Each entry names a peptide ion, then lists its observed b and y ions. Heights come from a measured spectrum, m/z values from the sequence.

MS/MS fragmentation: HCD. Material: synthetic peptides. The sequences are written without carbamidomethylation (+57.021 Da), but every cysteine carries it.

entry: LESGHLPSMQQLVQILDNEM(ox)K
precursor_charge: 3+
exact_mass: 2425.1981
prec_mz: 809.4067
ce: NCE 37
mz: [147.113, 212.099, 243.134, 294.148, 423.191, 476.731, 524.246, 537.234, 540.761, 604.790, 637.330, 652.261, 661.332, 734.383, 765.345, 803.402, 821.415, 878.429, 952.456, 1006.487, 1080.514, 1105.556, 1208.573, 1218.640, 1321.657, 1420.725]
intensity: [9, 2, 26, 31, 7, 6, 44, 30, 24, 28, 100, 29, 12, 6, 49, 12, 23, 24, 34, 15, 32, 14, 26, 3, 6, 3]
label: ["y1", "y3++", "b2", "y2", "y3", "b9++", "b5", "y4", "b10++", "b11++", "b6", "y5", "b12++", "b7", "y6", "y13++", "b8", "y7", "b9", "y8", "b10", "y9", "b11", "y10", "b12", "b13"]

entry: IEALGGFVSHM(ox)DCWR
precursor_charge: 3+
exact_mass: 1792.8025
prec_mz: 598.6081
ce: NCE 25
mz: [175.119, 243.134, 314.171, 427.255, 504.195, 521.229, 553.729, 627.263, 636.256, 655.774, 684.285, 740.827, 776.345, 783.291, 840.867, 920.350, 1007.382, 1106.451]
intensity: [2, 42, 21, 3, 3, 2, 3, 2, 1, 8, 53, 26, 100, 2, 32, 2, 5, 2]
label: ["y1", "b2", "b3", "b4", "y7++", "y3", "y8++", "y9++", "y4", "y10++", "y11++", "y12++", "y13++", "y5", "y14++", "y6", "y7", "y8"]

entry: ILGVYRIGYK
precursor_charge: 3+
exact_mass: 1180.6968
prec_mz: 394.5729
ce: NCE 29
mz: [147.113, 227.175, 310.176, 367.198, 400.227, 449.761, 478.272, 480.282, 534.814, 636.383, 799.446, 898.515, 955.536]
intensity: [40, 11, 9, 9, 11, 7, 100, 4, 38, 9, 65, 11, 35]
label: ["y1", "b2", "y2", "y3", "y6++", "y7++", "y8++", "y4", "y9++", "y5", "y6", "y7", "y8"]